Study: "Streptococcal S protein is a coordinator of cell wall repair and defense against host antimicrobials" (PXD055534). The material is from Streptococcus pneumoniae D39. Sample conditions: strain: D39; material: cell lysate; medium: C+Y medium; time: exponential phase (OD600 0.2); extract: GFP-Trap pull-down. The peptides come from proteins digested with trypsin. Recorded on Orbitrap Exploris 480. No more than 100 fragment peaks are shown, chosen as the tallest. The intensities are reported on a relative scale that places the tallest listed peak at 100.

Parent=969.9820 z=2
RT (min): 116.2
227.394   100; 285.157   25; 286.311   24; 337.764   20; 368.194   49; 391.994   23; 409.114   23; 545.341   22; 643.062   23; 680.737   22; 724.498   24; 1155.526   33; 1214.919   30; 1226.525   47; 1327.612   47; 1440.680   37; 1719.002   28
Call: NVATILTAETDNPFGYGR, fairly high, 90%
Modified residues: none
Chemical formula: C85H131N23O29
Precursor mass error: +0.6 ppm
Intensity explained: 41%
Protein: Bifunctional protein GlmU (glmU, Q04KU2)
Position in protein: 123-140
Precursor neutral mass: 1937.949 Da
Residues the ladder does not order: N1-A3, T4-I5, E9-R18
Fragment assignments: 285.16 = b3, 368.19 = b4-H2O, 1155.53 = y10, 1226.53 = y11, 1327.61 = y12, 1440.68 = y13